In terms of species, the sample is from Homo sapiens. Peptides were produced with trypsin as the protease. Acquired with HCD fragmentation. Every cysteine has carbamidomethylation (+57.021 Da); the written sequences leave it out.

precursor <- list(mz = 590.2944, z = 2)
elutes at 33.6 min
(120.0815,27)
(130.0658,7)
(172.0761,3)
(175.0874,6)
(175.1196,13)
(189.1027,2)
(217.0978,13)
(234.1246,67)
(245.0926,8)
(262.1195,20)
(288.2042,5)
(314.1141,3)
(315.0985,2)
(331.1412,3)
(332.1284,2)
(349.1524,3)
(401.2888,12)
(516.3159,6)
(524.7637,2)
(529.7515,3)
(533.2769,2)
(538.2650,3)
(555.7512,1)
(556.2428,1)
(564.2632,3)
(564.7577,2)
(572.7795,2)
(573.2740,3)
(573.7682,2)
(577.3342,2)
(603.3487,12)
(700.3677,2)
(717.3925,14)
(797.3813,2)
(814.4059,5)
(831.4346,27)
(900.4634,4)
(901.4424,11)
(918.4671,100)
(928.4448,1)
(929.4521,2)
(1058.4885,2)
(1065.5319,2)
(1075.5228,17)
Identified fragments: {"y1 +R": 175.1196, "y2 +I": 288.2042, "y3 +L": 401.2888, "y4 +N(+0.98)": 516.3159, "y5 +S": 603.3487, "y6 +N": 717.3925, "y7 +N": 831.4346, "y8 +S": 918.4671, "y9 +F": 1065.5319, "y9^2+": 533.2769, "b2 +NF": 262.1195, "b3 +S": 349.1524, "y6-NH3": 700.3677, "y7-NH3": 814.4059, "y8-H2O": 900.4634, "y8-NH3": 901.4424, "y9-NH3^2+": 524.7637, "b2-NH3": 245.0926, "b3-H2O": 331.1412, "b3-NH3": 332.1284, "a2": 234.1246, "Imm-F": 120.0815}
First choice: NFSNNSN(+0.98)LIR
Posterior probability: 99%
Modified residues: deamidation on N7; Molecular formula: C49H78N16O18; Monoisotopic mass: 1178.5680 Da; Error: +5.3 ppm; Backbone bonds with an ion: 9 of 9; From protein: Zinc finger protein 263 (ZNF263, O14978); Species: Homo sapiens; Measured neutral mass: 1178.574 Da; Order not shown by the fragments: none